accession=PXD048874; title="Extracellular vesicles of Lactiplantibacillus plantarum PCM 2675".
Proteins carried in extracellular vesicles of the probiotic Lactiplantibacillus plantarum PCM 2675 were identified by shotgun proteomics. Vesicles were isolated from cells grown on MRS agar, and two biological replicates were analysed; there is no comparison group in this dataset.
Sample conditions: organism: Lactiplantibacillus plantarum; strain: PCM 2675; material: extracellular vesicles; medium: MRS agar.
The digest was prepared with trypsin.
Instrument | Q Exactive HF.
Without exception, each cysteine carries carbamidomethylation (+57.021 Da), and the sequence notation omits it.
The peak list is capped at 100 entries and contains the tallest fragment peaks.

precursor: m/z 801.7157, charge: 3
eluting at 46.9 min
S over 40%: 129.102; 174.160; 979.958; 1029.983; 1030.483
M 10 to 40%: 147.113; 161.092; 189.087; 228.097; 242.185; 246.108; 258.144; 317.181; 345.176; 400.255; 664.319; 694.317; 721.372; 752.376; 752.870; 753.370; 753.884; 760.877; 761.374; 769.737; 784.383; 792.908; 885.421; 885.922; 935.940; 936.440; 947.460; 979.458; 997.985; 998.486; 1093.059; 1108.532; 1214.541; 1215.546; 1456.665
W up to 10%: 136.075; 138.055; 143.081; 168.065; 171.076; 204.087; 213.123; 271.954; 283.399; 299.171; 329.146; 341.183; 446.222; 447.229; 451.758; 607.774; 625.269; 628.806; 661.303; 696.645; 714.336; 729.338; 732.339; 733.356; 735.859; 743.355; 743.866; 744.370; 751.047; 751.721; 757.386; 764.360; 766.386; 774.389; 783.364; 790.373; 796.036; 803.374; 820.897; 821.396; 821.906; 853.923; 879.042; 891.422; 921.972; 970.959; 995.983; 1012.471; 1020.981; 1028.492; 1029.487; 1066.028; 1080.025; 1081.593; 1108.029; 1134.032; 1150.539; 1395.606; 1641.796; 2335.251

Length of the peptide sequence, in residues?
It contains 23 residues.

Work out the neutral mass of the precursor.
With 1.00728 as the proton mass, (m/z − 1.00728) × 3 = 2402.125 Da.

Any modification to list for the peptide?
Yes (oxidation on M19).

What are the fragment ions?
- 147.113: y1
- 400.255: y4
- 891.422: y8
- 1028.492: y9
- 1214.541: y11
- 607.774: y11++
- 664.319: y12++
- 1456.665: y13
- 764.360: y14++
- 885.421: y16++
- 935.940: y17++
- 979.458: y18++
- 1029.983: y19++
- 1108.029: y21++
- 189.087: b2
- 246.108: b3
- 345.176: b4
- 446.222: b5
- 947.460: b10
- 820.897: b16++
- 129.102: y1-H2O
- 1150.539: y11-CH4SO
- 997.985: y19-CH4SO++
- 1020.981: y19-H2O++
- 171.076: b2-H2O
- 228.097: b3-H2O
- 161.092: a2
- 317.181: a4
- 796.036: prec-NH3+++
- 258.144: int. TGV
- 821.396: b16++ isotope
- 885.922: y16++ isotope
- 936.440: y17++ isotope
- 979.958: y18++ isotope
- 998.486: y19-CH4SO++ isotope
- 1029.487: y9 isotope
- 1030.483: y19++ isotope
- 1215.546: y11 isotope

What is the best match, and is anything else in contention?
  STGVTSTELAEIGEHQSEM[+15.9949]PGVK (confidence 0.99)

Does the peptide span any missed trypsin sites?
The peptide contains none.

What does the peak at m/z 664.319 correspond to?
At m/z 664.319 the ion is y12++, which denotes the last 12 residues (IGEHQSEMPGVK), charge 2+.

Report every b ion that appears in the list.
b2, b3, b4, b5, b10 and b16.